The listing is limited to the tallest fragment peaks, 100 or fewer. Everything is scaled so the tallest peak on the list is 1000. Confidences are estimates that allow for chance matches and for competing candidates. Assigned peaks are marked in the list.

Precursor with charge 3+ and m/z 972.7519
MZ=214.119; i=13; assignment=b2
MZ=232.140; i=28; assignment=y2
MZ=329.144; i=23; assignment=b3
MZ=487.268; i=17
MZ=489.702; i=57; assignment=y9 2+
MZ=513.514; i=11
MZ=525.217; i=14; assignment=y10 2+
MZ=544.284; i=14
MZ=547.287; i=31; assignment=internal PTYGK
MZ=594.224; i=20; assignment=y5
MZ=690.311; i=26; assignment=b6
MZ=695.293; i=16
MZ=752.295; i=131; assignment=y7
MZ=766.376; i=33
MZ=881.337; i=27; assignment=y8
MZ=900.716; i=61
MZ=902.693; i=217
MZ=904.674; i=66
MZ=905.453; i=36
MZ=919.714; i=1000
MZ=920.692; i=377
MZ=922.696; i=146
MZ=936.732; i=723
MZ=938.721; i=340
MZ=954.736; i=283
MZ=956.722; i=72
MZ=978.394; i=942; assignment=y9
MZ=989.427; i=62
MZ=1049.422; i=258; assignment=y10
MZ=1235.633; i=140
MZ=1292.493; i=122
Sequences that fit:
* VNDPTYGKPGGFPM(ox)VC(cam)MAPEGTC(cam)SDGR	uncertain, 60%
* VNDPTYGKPGGFPMVC(cam)M(ox)APEGTC(cam)SDGR	outside chance, 25%
These differ only in where the modification sits.
Taxon: Chlamydomonas reinhardtii

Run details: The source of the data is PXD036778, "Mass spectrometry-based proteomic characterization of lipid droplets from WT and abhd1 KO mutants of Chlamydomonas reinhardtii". Biological source: Chlamydomonas reinhardtii. Conditions of this sample: material: isolated lipid droplets; treatment: nitrogen starvation; genotype: abhd1-1 knockout. The protease here was trypsin. Analysis was carried out on Q Exactive HF.